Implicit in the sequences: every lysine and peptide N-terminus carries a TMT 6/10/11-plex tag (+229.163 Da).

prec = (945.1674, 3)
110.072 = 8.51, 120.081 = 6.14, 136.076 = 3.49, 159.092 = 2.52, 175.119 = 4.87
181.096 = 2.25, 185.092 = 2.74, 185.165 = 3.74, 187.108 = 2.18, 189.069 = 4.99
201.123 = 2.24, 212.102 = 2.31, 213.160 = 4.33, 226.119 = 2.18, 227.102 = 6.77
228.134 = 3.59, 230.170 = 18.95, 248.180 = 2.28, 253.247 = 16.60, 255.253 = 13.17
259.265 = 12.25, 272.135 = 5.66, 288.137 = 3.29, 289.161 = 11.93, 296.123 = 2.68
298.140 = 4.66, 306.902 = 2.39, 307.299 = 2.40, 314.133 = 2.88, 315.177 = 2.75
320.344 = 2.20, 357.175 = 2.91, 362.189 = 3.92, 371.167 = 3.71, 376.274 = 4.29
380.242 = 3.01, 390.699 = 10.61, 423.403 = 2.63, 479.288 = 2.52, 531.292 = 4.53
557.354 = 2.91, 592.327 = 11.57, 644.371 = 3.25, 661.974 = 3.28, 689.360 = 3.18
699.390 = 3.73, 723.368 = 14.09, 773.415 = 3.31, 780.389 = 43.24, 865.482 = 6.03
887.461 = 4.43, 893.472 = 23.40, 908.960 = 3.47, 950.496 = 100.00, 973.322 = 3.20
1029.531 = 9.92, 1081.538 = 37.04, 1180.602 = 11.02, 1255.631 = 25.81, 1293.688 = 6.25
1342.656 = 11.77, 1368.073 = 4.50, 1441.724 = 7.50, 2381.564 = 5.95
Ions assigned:
175.119 → y1
289.161 → y2
531.292 → y4
644.371 → y5
773.415 → y6
887.461 → y7
1029.531 → y9
1255.631 → y11
1342.656 → y12
1441.724 → y13
592.327 → b3
723.368 → b4
780.389 → b5
893.472 → b6
950.496 → b7
1081.538 → b8
1180.602 → b9
1293.688 → b10
272.135 → y2-17
865.482 → a6
185.092 → internal SP
185.165 → internal VL-28
187.108 → internal VS
189.069 → internal MG
213.160 → internal VL
227.102 → internal PE
228.134 → internal GIG
288.137 → internal GMV
296.123 → internal SPE-18
298.140 → internal PEA
314.133 → internal SPE
357.175 → internal NEI
120.081 → Imm-F
230.170 → cleaved tag
Putative peptide: TFNMGIGMVLVVSPEAANEILENR
Confidence: very strong
Alternative assignments: n/a
Precursor mass error: +3.1 ppm
Matched intensity: 75%
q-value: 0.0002
Protein's organism: Pisum sativum
Observed mass: 2832.480 Da

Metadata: Species: Lathyrus oleraceus subsp. oleraceus. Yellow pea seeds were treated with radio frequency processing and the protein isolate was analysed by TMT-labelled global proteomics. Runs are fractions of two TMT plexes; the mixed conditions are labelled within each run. The sample: material: seed protein isolate. Digestion of the proteins employed trypsin. What were the spectra measured on? Q Exactive.